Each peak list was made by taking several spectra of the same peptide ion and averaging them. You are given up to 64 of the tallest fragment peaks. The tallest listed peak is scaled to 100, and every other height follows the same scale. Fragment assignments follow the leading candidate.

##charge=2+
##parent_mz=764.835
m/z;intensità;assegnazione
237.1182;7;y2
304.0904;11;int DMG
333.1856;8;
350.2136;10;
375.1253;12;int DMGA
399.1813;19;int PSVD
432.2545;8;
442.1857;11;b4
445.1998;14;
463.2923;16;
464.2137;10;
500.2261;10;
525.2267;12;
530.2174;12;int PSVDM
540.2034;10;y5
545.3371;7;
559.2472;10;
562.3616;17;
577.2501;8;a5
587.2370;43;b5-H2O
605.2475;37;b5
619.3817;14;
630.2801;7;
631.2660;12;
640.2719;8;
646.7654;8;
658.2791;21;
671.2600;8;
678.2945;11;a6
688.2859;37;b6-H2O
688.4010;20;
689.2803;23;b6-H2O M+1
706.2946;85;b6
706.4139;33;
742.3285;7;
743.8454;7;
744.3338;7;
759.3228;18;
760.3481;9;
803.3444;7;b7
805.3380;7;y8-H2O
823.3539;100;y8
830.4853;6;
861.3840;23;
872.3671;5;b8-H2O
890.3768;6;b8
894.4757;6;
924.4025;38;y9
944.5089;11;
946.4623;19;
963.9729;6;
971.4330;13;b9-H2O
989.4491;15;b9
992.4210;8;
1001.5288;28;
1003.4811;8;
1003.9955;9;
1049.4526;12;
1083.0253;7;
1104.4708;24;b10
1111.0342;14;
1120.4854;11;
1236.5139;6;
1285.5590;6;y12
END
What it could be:
* NEPTYTPSVDMGAF: 99%
Modifications: none | Formula: C67H97N15O24S | Calculated monoisotopic mass: 1527.6552 Da | Share of listed intensity explained: 54% | Bond coverage: 9 of 13 | Order taken from the database: N1-E2, P3-T4, M11-G12, A13-F14

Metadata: Organism of origin: Zea mays. MS2 fragmentation method: CID.